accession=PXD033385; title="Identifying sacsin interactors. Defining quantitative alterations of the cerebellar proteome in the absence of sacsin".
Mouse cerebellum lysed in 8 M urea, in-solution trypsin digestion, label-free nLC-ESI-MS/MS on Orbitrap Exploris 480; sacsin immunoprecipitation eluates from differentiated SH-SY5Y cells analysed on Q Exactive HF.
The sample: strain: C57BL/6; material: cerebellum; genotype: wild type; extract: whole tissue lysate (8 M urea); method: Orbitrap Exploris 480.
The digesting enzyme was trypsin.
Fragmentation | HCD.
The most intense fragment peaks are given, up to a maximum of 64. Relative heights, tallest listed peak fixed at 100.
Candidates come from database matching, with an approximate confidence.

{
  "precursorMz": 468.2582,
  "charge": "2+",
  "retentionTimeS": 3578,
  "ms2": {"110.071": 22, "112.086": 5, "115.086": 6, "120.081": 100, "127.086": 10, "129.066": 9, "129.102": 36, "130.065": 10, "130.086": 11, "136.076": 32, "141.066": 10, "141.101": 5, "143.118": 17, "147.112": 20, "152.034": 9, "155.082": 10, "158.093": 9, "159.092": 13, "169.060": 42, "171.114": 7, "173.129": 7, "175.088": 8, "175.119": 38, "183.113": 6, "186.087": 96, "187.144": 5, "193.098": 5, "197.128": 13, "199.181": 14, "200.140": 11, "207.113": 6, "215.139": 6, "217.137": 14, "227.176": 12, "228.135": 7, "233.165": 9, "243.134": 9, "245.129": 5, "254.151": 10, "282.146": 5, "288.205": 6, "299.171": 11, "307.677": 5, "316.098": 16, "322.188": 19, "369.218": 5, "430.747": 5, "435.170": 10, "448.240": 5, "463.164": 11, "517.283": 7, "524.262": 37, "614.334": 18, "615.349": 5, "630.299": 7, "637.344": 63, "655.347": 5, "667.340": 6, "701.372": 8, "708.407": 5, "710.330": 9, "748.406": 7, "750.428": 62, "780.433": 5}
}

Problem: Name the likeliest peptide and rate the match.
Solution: GQILW(+15.99)FR (highly likely)

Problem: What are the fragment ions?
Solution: imm. R-NH3 = 112.086; imm. F = 120.081; a2 = 158.093; imm. W = 159.092; b2-NH3 = 169.060; y1 = 175.119; b2 = 186.087; internal-IL-CO = 199.181; internal-IL = 227.176; b3-NH3 = 282.146; b3 = 299.171; y2 = 322.188; y3 = 524.262; b5 = 614.334; y4 = 637.344; y5 = 750.428

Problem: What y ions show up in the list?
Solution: y1, y2, y3, y4 and y5.